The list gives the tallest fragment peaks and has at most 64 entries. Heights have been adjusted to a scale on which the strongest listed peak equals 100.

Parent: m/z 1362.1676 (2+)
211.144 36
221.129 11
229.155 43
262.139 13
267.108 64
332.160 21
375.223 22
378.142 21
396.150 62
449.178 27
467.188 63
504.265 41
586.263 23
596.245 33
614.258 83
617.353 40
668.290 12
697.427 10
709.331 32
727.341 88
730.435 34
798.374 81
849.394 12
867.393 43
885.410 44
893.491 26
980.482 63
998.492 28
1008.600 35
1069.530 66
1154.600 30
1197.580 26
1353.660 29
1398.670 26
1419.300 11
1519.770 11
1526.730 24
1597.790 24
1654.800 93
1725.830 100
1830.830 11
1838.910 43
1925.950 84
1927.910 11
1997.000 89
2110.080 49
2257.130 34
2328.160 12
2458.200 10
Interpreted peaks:
- 262.14: y2 +DK
- 375.22: y3 +L
- 504.27: y4 +E
- 617.35: y5 +L
- 730.44: y6 +L
- 893.49: y7 +Y
- 1154.60: y9 +FN
- 1398.67: y11 +ED
- 1526.73: y12 +Q
- 1597.79: y13 +A
- 1654.80: y14 +G
- 1725.83: y15 +A
- 1838.91: y16 +L
- 1925.95: y17 +S
- 1997.00: y18 +A
- 2110.08: y19 +L
- 2257.13: y20 +F
- 2328.16: y21 +A
- 267.11: b2 +EH
- 396.15: b3 +E
- 467.19: b4 +A
- 614.26: b5 +F
- 727.34: b6 +L
- 798.37: b7 +A
- 885.41: b8 +S
- 998.49: b9 +L
- 1069.53: b10 +A
- 1197.58: b12 +GA
- 1830.83: b17
- 378.14: b3-H2O
- 449.18: b4-H2O
- 596.25: b5-H2O
- 709.33: b6-H2O
- 867.39: b8-H2O
- 980.48: b9-H2O
- 586.26: a5
- 1353.66: prec-NH3++
Best match: EHEAFLASLAGAQEDFNYLLELDK (0.99)
Mods: none; Chemical formula: C123H183N29O41; Precursor mass error: +2.9 ppm; Explained intensity: 88%; Bonds covered: 19 of 23; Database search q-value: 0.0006; Taxon: Mus musculus; Residues the ladder does not order: E1-H2, E14-D15, F16-N17, D23-K24

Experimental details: Species: Mus musculus. Experimental condition: material: brain. Proteolytic enzyme: trypsin. The instrument was Q Exactive.